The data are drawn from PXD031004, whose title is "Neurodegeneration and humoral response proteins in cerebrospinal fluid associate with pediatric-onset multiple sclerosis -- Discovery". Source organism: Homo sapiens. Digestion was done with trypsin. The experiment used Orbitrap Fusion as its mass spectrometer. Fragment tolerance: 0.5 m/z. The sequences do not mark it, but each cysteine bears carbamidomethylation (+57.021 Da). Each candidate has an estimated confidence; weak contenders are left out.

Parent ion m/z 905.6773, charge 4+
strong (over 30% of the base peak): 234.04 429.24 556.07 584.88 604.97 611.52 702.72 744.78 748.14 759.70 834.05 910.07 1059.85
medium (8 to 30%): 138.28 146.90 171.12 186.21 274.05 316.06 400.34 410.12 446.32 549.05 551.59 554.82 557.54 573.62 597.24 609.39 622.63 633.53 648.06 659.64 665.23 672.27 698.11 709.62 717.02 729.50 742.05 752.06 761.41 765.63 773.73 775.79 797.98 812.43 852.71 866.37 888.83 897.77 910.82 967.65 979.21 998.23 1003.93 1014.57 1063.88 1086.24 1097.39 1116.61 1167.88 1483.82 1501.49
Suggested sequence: DLAAEPGNM[Oxidation]WMRLPSDSAGIPQAGGEAEPHATAAGK
Probability correct: 25%
Runners-up: DLAAEPGNMWM[Oxidation]RLPSDSAGIPQAGGEAEPHATAAGK (20%)
These differ only in where the modification sits.
Peak identities, taking the likeliest candidate: 138.28 (y3^2); 146.90 (y1); 186.21 (y2-18 or b4^2); 429.24 (y5-18); 554.82 (y18^3); 597.24 (b6); 698.11 (y15^2); 744.78 (y24^3); 910.82 (y20^2); 1059.85 (y23^2); 1116.61 (y24^2); 1501.49 (b13)